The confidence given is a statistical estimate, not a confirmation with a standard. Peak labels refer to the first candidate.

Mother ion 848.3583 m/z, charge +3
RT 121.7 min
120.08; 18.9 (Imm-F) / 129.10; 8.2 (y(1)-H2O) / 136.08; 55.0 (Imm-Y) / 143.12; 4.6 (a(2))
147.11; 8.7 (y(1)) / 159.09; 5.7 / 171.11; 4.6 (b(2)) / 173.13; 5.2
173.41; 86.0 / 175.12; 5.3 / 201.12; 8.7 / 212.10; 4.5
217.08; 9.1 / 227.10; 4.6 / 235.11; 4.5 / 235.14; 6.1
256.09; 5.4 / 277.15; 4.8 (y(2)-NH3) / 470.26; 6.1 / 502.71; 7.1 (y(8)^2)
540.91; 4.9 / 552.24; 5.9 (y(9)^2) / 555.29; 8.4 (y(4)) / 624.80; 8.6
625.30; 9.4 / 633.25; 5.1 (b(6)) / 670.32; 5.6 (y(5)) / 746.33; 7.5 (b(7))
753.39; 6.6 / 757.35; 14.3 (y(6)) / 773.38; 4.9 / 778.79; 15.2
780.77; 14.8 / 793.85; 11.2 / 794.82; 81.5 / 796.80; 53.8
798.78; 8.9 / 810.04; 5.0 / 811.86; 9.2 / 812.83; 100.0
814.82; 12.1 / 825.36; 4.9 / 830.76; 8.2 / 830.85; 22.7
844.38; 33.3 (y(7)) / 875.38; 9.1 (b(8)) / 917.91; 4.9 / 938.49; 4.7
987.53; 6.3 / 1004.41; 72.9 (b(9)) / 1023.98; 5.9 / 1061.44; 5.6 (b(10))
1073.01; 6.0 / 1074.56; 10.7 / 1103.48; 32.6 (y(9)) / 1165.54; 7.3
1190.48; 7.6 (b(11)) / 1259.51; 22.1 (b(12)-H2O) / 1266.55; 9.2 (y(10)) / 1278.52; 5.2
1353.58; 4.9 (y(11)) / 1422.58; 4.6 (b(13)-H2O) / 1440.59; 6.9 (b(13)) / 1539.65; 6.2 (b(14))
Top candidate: IGSMDELEEGESYVC(+57.02)SSDNFFK
Confidence: 0.99
Chemical formula: C108H159N25O42S2
Monoisotopic mass: 2542.0516 Da
Share of listed intensity explained: 39%
Bonds covered: 15 of 21
Neutral mass: 2542.053 Da

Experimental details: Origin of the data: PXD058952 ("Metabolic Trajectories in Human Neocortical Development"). The biological source of the sample is Homo sapiens. Proteins were proteolysed with trypsin. Instrument and fragmentation method: Orbitrap Fusion, HCD.